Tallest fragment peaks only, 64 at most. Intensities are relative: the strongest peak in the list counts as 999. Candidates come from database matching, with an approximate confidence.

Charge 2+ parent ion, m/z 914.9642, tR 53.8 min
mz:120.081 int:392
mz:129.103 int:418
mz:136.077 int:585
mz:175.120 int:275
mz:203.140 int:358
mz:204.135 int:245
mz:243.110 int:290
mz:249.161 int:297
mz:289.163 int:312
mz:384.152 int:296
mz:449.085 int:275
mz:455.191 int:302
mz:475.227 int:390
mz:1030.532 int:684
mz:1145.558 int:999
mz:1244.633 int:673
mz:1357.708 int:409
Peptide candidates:
1. GTAGNALVDGASQLVGENR, highly likely, 90%
Elemental formula: C74H125N25O29; Precursor error: +3.5 ppm; Bonds covered: 7 of 18; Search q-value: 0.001; Species: Equus caballus; Observed mass: 1827.914 Da
Marked peaks:
- y11, 1145.558
- y10, 1030.532
- y12, 1244.633
- y13, 1357.708
- y4, 475.227
- y2, 289.163
- b6-NH3, 455.191
- b5-NH3, 384.152
- int AGN, 243.110
- y1, 175.120

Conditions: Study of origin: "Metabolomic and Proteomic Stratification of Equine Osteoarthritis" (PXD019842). Sample: Equus caballus. Conditions of this sample: material: synovial fluid; extract: ProteoMiner depleted. Proteolytic enzyme: trypsin. MS/MS acquired on Q Exactive.